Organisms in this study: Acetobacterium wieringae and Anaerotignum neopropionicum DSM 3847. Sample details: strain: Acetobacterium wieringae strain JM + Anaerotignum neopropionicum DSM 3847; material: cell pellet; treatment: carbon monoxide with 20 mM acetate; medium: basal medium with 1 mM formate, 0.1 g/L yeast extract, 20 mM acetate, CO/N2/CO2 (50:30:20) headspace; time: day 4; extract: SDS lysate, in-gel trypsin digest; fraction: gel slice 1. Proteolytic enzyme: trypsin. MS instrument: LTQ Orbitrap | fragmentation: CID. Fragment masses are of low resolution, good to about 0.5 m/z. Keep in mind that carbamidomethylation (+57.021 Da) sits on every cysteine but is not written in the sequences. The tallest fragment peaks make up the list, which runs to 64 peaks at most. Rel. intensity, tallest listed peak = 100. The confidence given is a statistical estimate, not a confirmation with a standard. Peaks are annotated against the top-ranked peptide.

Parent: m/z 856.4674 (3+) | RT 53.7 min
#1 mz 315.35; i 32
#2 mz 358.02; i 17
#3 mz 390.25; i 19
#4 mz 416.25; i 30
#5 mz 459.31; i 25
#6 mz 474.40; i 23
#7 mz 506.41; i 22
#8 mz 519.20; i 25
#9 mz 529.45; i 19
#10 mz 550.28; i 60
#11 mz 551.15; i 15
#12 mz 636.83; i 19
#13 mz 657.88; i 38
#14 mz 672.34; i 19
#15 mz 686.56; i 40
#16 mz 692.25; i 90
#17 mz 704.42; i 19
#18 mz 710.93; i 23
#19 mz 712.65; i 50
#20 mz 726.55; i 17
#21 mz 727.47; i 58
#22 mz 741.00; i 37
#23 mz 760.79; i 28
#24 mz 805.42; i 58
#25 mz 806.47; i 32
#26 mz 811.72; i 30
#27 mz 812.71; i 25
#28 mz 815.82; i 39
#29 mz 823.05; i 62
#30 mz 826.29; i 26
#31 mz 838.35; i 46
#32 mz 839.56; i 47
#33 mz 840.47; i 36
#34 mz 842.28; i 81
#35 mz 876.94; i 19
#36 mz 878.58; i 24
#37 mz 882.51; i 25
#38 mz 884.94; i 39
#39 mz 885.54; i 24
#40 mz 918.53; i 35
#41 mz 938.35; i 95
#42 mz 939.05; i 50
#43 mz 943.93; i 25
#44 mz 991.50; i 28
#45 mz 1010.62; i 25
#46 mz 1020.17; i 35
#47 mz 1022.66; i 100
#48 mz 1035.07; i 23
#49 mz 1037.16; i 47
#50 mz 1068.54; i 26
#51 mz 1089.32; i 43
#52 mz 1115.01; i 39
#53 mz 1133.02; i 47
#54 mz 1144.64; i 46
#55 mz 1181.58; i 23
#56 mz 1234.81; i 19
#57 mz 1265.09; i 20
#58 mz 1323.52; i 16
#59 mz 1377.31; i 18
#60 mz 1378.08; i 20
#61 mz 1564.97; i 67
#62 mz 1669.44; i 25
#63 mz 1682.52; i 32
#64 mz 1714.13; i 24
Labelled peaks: {"1022.66": "b19-H2O++", "938.35": "b17++", "692.25": "y6", "842.28": "y15++", "805.42": "y7", "1144.64": "b21-H2O++", "1020.17": "y18++", "918.53": "y8", "806.47": "y7 isotope", "315.35": "b3", "416.25": "b4", "885.54": "b8", "506.41": "y4", "529.45": "b5"}
Proposed peptides:
1) TNVTIDQIPVQLQQALISVEDSR	90%
Modified residues: none
Formula: C110H187N31O39
Theoretical neutral mass: 2566.3602 Da
Mass error: +7.8 ppm
Share of listed intensity explained: 31%
Backbone bonds with an ion: 8 of 22
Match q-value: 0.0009
Protein: Penicillin-binding protein 1A (pbpF, A0A1F2PIV6)
Residues: 78-100
Organism: Acetobacterium wieringae
Precursor neutral mass: 2566.380 Da